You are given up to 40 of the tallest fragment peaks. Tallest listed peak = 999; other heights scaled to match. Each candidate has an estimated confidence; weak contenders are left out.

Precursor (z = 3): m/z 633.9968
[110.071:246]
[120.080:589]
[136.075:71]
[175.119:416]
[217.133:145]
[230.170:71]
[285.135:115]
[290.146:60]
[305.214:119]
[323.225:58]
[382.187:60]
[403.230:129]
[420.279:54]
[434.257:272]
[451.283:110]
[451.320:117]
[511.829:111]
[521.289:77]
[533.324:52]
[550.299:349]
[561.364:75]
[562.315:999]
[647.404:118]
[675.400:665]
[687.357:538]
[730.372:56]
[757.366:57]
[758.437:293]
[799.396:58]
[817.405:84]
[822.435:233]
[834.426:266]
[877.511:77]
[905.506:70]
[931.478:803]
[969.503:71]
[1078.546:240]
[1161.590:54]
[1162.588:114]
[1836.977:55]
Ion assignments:
- 175.12: y1+ +R
- 290.15: y2+ +D
- 403.23: y3+ +L
- 550.30: y4+ +F
- 687.36: y5+ +H
- 834.43: y6+ +F
- 931.48: y7+ +P
- 1078.55: y8+ +F
- 434.26: b1+ +(tmtpro)-E
- 562.32: b2+ +Q
- 675.40: b3+ +L
- 822.44: b4+ +M(ox)
- 969.50: b5+ +F
- 817.41: y6-NH3+
- 1161.59: y9-CH4SO+
- 758.44: b4-CH4SO+
- 905.51: b5-CH4SO+
- 647.40: a3+
- 285.14: internal FH
- 382.19: internal PFH
- 757.37: internal PFHFLD
- 110.07: Imm-H
- 120.08: Imm-F
- 305.21: whole tag
Sequences that fit:
* (tmtpro)-EQLM(ox)FPFHFLDR: near certain
Modifications: a TMTpro tag on the N-terminus and oxidation on M4
Formula: C83[13C]7H131N19[15N]2O22S
Theoretical neutral mass: 1898.9674 Da
Intensity explained: 84%
Backbone bonds with an ion: 11 of 11
From protein: Small ribosomal subunit protein uS9m (Mrps9, Q9D7N3)
Location: 305-316
Species: Mus musculus
Observed mass: 1898.969 Da

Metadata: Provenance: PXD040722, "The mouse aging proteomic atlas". This sample is of Mus musculus origin. Protease: trypsin. MS used: Orbitrap Fusion Lumos.